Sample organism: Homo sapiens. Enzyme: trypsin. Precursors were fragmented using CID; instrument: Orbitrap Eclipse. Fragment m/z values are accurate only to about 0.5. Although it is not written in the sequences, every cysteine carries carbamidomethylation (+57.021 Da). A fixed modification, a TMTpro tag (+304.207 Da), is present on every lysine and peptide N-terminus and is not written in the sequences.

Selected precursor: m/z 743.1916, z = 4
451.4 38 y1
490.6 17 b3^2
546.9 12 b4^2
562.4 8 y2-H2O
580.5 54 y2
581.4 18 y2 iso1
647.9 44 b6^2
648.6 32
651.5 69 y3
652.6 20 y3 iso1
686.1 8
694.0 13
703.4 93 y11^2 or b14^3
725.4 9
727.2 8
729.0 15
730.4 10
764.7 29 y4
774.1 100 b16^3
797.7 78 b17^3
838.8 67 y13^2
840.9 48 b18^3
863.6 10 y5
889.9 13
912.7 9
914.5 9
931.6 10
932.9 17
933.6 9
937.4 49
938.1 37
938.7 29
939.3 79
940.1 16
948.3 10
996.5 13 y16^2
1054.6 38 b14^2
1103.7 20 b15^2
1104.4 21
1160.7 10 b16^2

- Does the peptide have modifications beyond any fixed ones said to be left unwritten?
  No modifications to list.

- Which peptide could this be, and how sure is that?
  KLELSDNRVSGGLEVLAEK
Reliability: confident